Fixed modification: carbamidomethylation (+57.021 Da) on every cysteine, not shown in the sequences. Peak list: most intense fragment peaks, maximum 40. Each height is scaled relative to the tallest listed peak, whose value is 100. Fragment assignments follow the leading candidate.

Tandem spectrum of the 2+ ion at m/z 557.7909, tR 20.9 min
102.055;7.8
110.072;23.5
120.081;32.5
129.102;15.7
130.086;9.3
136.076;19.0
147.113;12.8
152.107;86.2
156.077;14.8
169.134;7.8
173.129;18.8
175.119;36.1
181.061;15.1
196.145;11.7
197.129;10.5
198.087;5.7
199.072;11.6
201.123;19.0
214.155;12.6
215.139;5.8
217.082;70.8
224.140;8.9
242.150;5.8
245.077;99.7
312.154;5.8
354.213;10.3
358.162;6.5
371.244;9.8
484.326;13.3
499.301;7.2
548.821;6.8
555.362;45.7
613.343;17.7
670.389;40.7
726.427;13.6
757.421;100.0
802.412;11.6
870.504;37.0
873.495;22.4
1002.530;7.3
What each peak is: 175.12: y1 +R, 371.24: y2 +K(cr), 484.33: y3 +L, 555.36: y4 +A, 670.39: y5 +D, 757.42: y6 +S, 870.50: y7 +L, 245.08: b2 +DE, 358.16: b3 +L, 354.21: y2-NH3, 217.08: a2, 173.13: int. LS-CO, 201.12: int. LS, 102.06: E immonium
Best candidate: DELSDALK(cr)R [99%]
Mods: crotonylation on K8
Formula: C47H79N13O18
Precursor error: +0.6 ppm
Matched intensity: 56%
Cleavages seen: 7 of 8
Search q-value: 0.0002
Source protein: Nus factor SuhB (suhB, P0ADG6)
Order not shown by the fragments: D1-E2

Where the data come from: The sample was obtained from Escherichia coli. Recorded for this sample: material: whole-cell protein; genotype: wild type; extract: crotonyl-lysine peptide enrichment. Cleavage enzyme: trypsin. Instrument used: Q Exactive. Fragmentation used: HCD.